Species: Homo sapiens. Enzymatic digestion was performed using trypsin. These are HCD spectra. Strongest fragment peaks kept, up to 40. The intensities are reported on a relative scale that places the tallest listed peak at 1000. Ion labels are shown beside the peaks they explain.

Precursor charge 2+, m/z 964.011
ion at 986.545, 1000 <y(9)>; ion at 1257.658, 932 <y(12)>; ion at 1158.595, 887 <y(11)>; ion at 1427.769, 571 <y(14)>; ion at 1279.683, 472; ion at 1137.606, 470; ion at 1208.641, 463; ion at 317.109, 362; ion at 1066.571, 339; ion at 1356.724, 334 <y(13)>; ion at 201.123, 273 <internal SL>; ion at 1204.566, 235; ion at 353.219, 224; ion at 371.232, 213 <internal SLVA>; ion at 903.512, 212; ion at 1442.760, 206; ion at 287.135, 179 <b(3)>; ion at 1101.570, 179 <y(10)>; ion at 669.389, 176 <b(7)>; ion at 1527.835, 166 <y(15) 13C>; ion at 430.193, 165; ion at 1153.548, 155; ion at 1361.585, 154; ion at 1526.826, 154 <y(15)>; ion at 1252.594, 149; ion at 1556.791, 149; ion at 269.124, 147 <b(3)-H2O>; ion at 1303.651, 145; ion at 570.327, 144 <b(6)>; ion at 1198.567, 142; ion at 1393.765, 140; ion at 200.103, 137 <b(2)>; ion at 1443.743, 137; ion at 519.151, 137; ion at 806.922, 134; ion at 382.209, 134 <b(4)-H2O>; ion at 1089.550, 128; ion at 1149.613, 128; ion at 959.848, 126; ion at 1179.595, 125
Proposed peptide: AQSLVAVVGDPIALC(cam)SIGR selected as M+1
Est. probability: 90%
Modified residues: carbamidomethylation on C15
Monoisotopic mass: 1925.0404 Da
From protein: Probable helicase with zinc finger domain (HELZ, P42694)
Residues: 1041-1059
Neutral mass: 1926.007 Da (M+1 peak)
Residues the ladder does not order: A1-Q2, P11-R19